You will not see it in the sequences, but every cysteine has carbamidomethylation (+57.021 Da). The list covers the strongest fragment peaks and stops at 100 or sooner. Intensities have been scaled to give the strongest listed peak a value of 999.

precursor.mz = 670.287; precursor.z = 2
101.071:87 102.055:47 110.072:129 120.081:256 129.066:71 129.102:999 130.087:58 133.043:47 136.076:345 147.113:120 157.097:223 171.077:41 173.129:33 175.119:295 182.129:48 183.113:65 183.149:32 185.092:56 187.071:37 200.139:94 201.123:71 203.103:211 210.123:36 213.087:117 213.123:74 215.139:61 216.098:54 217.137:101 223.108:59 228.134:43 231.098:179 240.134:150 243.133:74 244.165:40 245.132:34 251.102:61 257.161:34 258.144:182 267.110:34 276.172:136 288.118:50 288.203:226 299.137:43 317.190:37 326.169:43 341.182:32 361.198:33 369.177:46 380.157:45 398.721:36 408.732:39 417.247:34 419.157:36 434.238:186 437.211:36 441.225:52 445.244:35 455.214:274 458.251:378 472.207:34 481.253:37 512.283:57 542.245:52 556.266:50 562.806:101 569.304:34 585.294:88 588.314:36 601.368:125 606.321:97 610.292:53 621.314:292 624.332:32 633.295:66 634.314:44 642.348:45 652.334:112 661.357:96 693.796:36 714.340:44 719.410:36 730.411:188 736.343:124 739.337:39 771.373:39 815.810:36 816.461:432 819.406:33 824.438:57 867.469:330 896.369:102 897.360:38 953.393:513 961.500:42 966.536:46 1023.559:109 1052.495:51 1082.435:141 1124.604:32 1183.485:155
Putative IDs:
1) GVTEGCDYPWR - 0.90
PTMs: only the fixed ones; Elemental formula: C58H82N16O19S; Calculated mass: 1338.5663 Da; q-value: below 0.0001; Species: Nasonia vitripennis; Precursor neutral mass: 1338.559 Da; Residues whose order the peaks leave open: G1-V2
Marked peaks: imm(E) 102.055 | a2 129.102 | imm(C(cam)) 133.043 | imm(Y) 136.076 | b2 157.097 | y1 175.119 | b3-H2O 240.134 | b3 258.144 | int. TEG 288.118 | y2 361.198 | b4-H2O 369.177 | y3-NH3 441.225 | y3 458.251 | y4 621.314 | y5 736.343 | y6 896.369 | y7 953.393 | y8 1082.435 | y9 1183.485

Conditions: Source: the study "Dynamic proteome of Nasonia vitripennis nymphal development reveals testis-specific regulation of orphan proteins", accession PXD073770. Taxon: Nasonia vitripennis. The proteins underwent trypsin digestion. Acquisition was done on Q Exactive HF.